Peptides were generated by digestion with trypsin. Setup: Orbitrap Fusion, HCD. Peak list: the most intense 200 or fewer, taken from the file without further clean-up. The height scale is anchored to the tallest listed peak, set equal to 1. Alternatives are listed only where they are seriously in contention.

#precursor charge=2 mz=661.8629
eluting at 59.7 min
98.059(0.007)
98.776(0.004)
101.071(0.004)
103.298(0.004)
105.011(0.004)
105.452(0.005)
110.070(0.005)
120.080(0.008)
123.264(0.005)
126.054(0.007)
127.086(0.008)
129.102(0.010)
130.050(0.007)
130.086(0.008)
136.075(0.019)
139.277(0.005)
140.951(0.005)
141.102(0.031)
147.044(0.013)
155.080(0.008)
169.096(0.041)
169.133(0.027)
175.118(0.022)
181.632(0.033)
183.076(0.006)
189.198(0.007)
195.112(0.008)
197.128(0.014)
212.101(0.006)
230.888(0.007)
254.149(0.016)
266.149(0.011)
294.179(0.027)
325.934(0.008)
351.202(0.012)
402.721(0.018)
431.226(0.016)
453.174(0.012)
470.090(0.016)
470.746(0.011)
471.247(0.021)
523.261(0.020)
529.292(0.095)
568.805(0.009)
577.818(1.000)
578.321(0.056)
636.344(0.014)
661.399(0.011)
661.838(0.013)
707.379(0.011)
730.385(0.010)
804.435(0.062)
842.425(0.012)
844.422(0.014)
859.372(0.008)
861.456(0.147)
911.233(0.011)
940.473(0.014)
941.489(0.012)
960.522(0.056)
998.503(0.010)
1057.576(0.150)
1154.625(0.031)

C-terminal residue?
Arginine, R.

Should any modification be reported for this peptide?
No modifications to list.

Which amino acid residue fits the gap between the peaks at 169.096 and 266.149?
With a residue mass of 97.053, proline (P) matches the gap of 97.053.

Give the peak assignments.
175.118 → y1 +R
523.261 → y4 +GQY
636.344 → y5 +L
707.379 → y6 +A
804.435 → y7 +P
402.721 → y7^2
861.456 → y8 +G
431.226 → y8^2
960.522 → y9 +V
1057.576 → y10 +P
529.292 → y10^2
1154.625 → y11 +P
577.818 → y11^2
169.096 → b2 +PA
266.149 → b3 +P
844.422 → y8-NH3
141.102 → a2
127.086 → internal-GP-CO
155.080 → internal-GP
169.133 → internal-PV-CO
195.112 → internal-PP
197.128 → internal-PV
254.149 → internal-PVG
294.179 → internal-PPV
351.202 → internal-PPVG
101.071 → Q immonium
136.075 → Y immonium
578.321 → y11^2 isotope

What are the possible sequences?
PAPPVGPALGQYR
Conf.: 99%

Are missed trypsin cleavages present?
No missed cleavages.